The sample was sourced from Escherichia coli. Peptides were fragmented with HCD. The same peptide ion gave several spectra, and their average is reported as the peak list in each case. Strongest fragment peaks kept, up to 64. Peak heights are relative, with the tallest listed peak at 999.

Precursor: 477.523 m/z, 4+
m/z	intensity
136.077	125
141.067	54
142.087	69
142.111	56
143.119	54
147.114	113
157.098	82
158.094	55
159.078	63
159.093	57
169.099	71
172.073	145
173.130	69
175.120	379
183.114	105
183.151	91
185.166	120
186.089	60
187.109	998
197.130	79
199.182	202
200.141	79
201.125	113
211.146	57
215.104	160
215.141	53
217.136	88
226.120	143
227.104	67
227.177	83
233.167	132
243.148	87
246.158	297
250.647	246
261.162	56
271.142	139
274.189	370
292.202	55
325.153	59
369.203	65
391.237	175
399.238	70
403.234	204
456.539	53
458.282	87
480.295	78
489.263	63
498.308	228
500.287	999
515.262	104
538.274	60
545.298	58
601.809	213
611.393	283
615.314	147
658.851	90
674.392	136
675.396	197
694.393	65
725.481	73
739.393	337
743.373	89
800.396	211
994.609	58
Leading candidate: GVNKVILVGNLGQDPEVR (prob. 0.99)
Chemical formula: C83H143N25O26; Calculated monoisotopic mass: 1906.0636 Da; Matched intensity: 39%; Backbone bonds with an ion: 13 of 17; From protein: Single-stranded DNA-binding protein (ssb, P0AGE0); Residues: 5-22; Residues whose order the peaks leave open: G1-V2, L7-N10
Ions assigned: b2 (157.098), y1-NH3 (158.094), y1 (175.120), a3 (243.148), y4^2+ (250.647), b3 (271.142), y2 (274.189), b4 (399.238), y3 (403.234), b5-H2O (480.295), b5 (498.308), y4 (500.287), b6 (611.393), y5 (615.314), y6 (743.373), y7 (800.396), b10 (994.609)